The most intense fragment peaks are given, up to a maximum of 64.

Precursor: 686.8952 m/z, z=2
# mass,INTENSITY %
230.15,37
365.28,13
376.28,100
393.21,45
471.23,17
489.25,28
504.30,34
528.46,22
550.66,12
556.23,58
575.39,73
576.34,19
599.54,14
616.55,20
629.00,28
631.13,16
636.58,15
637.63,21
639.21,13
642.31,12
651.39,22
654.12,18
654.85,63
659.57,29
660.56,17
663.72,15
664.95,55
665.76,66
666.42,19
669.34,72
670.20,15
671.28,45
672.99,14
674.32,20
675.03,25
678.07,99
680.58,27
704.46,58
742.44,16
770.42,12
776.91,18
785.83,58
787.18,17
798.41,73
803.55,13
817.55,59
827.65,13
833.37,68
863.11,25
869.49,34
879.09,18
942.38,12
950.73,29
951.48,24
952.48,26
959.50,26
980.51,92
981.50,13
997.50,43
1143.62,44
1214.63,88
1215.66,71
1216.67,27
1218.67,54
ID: (+229.16)-YYLEAQK(+229.16)
How sure: 0.99
Modified residues: a TMT 6/10/11-plex tag on the N-terminus and a TMT 6/10/11-plex tag on K7; Error: -3.3 ppm; Bond coverage: 6 of 6; Protein match: Ethanolamine kinase 2 (Etnk2, D3ZRW8); Measured neutral mass: 1371.776 Da; Order not fixed by the main ion series: none
What each peak is: 376.28: y(1) | 504.30: y(2) | 575.39: y(3) | 704.46: y(4) | 817.55: y(5) | 980.51: y(6) | 393.21: b(1) | 556.23: b(2) | 669.34: b(3) | 798.41: b(4) | 869.49: b(5) | 997.50: b(6) | 651.39: b(3)-H2O | 365.28: a(1) | 770.42: a(4) | 678.07: precursor-H2O 2+ | 576.34: y(3) iso1 | 670.20: b(3) iso1 | 981.50: y(6) iso1

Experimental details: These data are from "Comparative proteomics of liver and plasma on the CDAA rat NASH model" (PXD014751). The sample comes from Rattus norvegicus. Recorded for this sample: strain: Han Wistar (RjHan:WI); time: 12 weeks on diet; diet: CDAA and CSAA animals mixed in one TMT plex. The digesting enzyme was trypsin. The spectra come from Orbitrap Fusion Lumos, and fragmentation was by CID. Fragment m/z values are accurate only to about 0.5.